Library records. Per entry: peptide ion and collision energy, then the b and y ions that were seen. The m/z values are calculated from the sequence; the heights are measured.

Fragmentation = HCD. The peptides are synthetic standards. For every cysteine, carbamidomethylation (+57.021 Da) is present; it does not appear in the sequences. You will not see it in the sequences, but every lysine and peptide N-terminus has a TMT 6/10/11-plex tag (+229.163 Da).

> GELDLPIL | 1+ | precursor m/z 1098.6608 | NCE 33
287.192	1	b1
342.239	3	y3
416.234	10	b2
529.318	6	b3
644.345	100	b4
757.429	35	b5
854.482	7	b6
967.566	5	b7

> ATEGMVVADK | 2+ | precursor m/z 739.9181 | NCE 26
301.207	17	b1
376.276	100	y1
531.298	17	b3
562.340	33	y3
661.408	17	y4
719.360	17	b5
818.428	33	b6
917.496	17	b7
948.539	33	y7
1103.560	67	b9
1178.629	17	y9

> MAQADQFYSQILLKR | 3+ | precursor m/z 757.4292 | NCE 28
175.119	37	y1
266.692	3	y2²⁺
323.234	3	y3²⁺
361.211	32	b1
379.776	6	y4²⁺
432.248	18	b2
436.318	6	y5²⁺
500.347	6	y6²⁺
532.377	4	y2
543.863	11	y7²⁺
560.306	24	b3
625.395	11	y8²⁺
631.344	12	b4
645.461	7	y3
698.929	8	y9²⁺
746.370	67	b5
762.959	100	y10²⁺
820.472	10	y11²⁺
855.991	11	y12²⁺
871.629	6	y5
874.429	23	b6
920.020	12	y13²⁺
955.539	26	y14²⁺
1048.584	20	b14²⁺
1086.720	6	y7
1271.593	4	b9

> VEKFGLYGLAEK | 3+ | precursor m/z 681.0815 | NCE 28
329.239	13	b1
376.276	35	y1
408.273	17	b3²⁺
455.266	6	y6²⁺
458.281	11	b2
481.807	21	b4²⁺
505.318	36	y2
510.318	25	b5²⁺
566.860	100	b6²⁺
576.355	52	y3
648.392	97	b7²⁺
676.903	68	b8²⁺
689.440	17	y4
733.445	69	b9²⁺
746.461	52	y5
768.963	44	b10²⁺
792.482	14	y10²⁺
833.484	26	b11²⁺
857.003	14	y11²⁺
909.524	31	y6
1079.630	6	y8

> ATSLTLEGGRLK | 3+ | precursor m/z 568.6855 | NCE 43
301.207	57	b1
323.234	3	y3²⁺
351.745	3	y4²⁺
376.276	97	y1
380.256	100	y5²⁺
402.255	36	b2
444.777	6	y6²⁺
489.287	72	b3
489.360	53	y2
501.319	7	y7²⁺
551.843	8	y8²⁺
602.371	64	b4
608.348	12	b10²⁺
651.901	11	y10²⁺
664.890	2	b11²⁺
702.425	18	y11²⁺
703.419	57	b5
759.504	16	y5
816.503	11	b6
888.546	12	y6
945.545	12	b7
1001.630	10	y7
1059.588	4	b9
1102.678	13	y8
1215.762	5	y9
1302.794	4	y10
1403.842	1	y11

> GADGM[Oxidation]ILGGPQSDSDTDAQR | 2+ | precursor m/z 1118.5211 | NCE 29
175.119	17	y1
287.192	5	b1
303.178	4	y2
358.229	8	b2
374.215	67	y3
473.256	100	b3
489.242	5	y4
530.277	6	b4
590.289	54	y5
677.313	11	b5
705.316	4	y6
790.397	16	b6
792.348	60	y7
903.481	25	b7
907.375	5	y8
960.502	11	b8
994.407	9	y9
1017.524	10	b9
1122.466	1	y10
1219.519	15	y11
1242.635	4	b11
1276.540	17	y12
1329.667	3	b12
1333.562	43	y13
1444.694	18	b13
1446.646	22	y14
1559.730	6	y15
1646.753	11	b15
1747.801	2	b16
1763.786	21	y17
1862.828	8	b17
1878.813	2	y18

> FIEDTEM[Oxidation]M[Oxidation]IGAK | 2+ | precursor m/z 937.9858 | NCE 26
376.276	45	y1
377.239	32	b1
447.313	15	y2
490.323	34	b2
504.334	56	y3
617.418	17	y4
619.365	38	b3
734.392	100	b4
749.870	5	y11²⁺
764.454	7	y5
835.440	9	b5
911.489	13	y6
964.482	23	b6
1040.532	7	y7
1111.518	8	b7
1141.579	42	y8
1256.606	14	y9
1258.553	7	b8
1371.637	16	b9
1385.649	17	y10
1428.659	7	b10
1498.733	15	y11
1499.696	16	b11

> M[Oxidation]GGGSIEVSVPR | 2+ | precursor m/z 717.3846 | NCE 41
175.119	44	y1
272.172	89	y2
371.240	25	y3
377.206	7	b1
434.227	2	b2
458.272	25	y4
491.249	4	b3
548.270	4	b4
557.341	71	y5
635.302	19	b5
686.383	15	y6
748.386	13	b6
799.467	18	y7
877.429	21	b7
886.499	8	y8
943.521	15	y9
976.497	4	b8
1000.542	44	y10
1057.564	100	y11
1063.529	4	b9